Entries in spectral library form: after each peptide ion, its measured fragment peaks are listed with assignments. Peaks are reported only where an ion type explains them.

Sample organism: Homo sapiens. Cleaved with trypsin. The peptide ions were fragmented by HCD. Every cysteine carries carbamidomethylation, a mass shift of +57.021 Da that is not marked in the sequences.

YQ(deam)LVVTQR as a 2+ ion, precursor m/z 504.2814
136.08 835 immonium Y
158.09 36 y1-NH3
175.12 164 y1
185.17 102 int(LV-CO)
212.10 57 int(TQ-H2O)
213.16 51 int(LV)
230.11 59 int(TQ)
265.12 753 a2
275.10 32 b2-H2O
286.15 71 y2-NH3
293.11 777 b2
303.18 45 y2
387.20 90 y3-NH3
404.23 212 y3
406.20 122 b3
485.29 55 y4-H2O
486.27 67 y4-NH3
602.37 562 y5
715.45 999 y6
826.48 63 y7-H2O
844.49 104 y7
Estimated confidence: 0.99

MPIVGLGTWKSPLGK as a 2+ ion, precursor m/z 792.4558
129.10 97 y1-H2O
147.11 36 y1
183.15 132 int(PI-CO)
186.12 31 y2-H2O
201.11 123 a2
204.14 230 y2
211.15 208 int(PI)
229.10 151 b2
268.17 24 int(PLG)
310.21 233 int(PIV)
317.22 29 y3
324.18 104 b3-H2O
342.19 999 b3
367.24 91 int(PIVG)
413.26 125 a4
414.27 325 y4
441.25 256 b4
480.32 119 int(PIVGL)
498.28 91 b5
501.31 282 y5
572.33 77 y11++
583.37 81 a6
611.36 123 b6
621.87 259 y12++
629.40 174 y6
668.38 30 b7
678.41 76 y13++
719.40 27 b14++
726.94 465 y14++
783.45 135 p-H2O++
783.95 150 p-NH3++
815.48 109 y7
916.53 111 y8
937.51 31 b9-H2O
955.54 84 y9-H2O
956.52 41 y9-NH3
973.56 529 y9
1086.63 158 y10
1125.65 43 y11-H2O
1143.66 825 y11
1170.63 93 b11
1224.72 35 y12-H2O
1242.72 363 y12
1355.80 157 y13
1380.77 87 b13
Estimated confidence: 0.99

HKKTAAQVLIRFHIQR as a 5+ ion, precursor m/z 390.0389
110.07 999 immonium H
115.09 121 int(AA-CO)
143.08 79 int(AA)
145.10 115 int(TA-CO)
173.09 72 int(TA)
175.12 243 y1
197.63 267 b3++
200.10 156 int(AQ)
208.64 83 y3++
248.15 102 b4++
249.14 42 b2-NH3
266.16 335 b2
283.68 92 b5++
286.15 117 y2-NH3
303.18 543 y2
319.19 92 b6++
374.22 89 b7-H2O++
374.71 96 b7-NH3++
383.23 228 b7++
386.44 225 p-H2O^5
386.64 313 p-NH3^5
386.84 176 p-NH3^5 isotope
387.04 118 p-NH3^5 2nd isotope
394.26 142 b3
394.58 43 y9+++
416.26 458 y3
428.75 160 y6++
432.76 211 b8++
460.95 128 y11+++
461.28 128 y11+++ isotope
476.78 112 y7-NH3++
484.63 138 y12+++
485.29 826 y7++
541.84 691 y8++
553.32 84 y4
591.37 588 y9++
623.90 46 b11++
646.89 188 y10-NH3++
647.38 191 y10-NH3++ isotope
655.40 310 y10++
690.92 124 y11++
697.43 106 b12++
700.40 95 y5
726.44 43 y12++
Estimated confidence: 0.99